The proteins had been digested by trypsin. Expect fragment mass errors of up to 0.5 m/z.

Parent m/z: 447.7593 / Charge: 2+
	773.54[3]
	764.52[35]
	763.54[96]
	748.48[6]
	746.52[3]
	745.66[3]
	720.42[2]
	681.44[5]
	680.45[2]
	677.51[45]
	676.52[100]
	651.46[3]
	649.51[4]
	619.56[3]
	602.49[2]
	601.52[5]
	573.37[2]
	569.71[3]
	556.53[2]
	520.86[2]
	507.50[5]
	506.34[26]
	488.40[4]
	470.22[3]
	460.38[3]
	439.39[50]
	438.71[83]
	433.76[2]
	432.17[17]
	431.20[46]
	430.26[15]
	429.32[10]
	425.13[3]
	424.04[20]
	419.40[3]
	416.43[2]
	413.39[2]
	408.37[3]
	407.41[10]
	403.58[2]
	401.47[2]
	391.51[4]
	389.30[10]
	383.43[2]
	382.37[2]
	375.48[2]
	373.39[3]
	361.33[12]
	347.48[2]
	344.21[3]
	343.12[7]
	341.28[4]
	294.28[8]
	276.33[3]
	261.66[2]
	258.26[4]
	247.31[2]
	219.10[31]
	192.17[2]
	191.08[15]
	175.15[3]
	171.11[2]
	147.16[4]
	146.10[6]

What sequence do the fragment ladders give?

The neutral mass calculated from the precursor m/z 447.7593 and charge 2+ is 893.504 Da.

y ions in order from the C-terminus, measured from water plus a proton (19.018):
y1 147.16: +128.14 = K/Q
y2 294.28: +147.12 = F
y3 407.41: +113.13 = L/I
y4 506.34: +98.93 = V
y5 619.56: +113.22 = L/I
y6 676.52: +56.96 = G
y7 763.54: +87.02 = S
MH+ - last y ion: 130.97 = M

The b ladder begins at 1.007 (a proton) and is read from the N-terminus:
b2 219.10: +218.09 = possibly A + F, or A + M(+15.99), or C + D, or M + S
b4 389.30: +170.20 = possibly A + V, or G + L/I
b? 748.48: +359.18 = a gap that this step does not resolve
Whole peptide (MH+, less water) minus the last b ion: 128.02 = K/Q

The matching sequence is MSGIVIFK, which has a calculated mass of 893.504 Da. Caveat: nothing in these steps tells L from I or K from Q.

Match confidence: secure, 99%
Annotated peaks:
- y1, 147.16
- a2, 191.08
- b2, 219.10
- b3-H2O, 258.26
- y2, 294.28
- a4, 361.33
- b4, 389.30
- y3, 407.41
- y3 iso1, 408.37
- precursor-H2O++, 438.71
- b5-H2O, 470.22
- y4, 506.34
- y4 iso1, 507.50
- a6, 573.37
- y5, 619.56
- y6, 676.52
- y6 iso1, 677.51
- b7, 748.48
- y7, 763.54
- y7 iso1, 764.52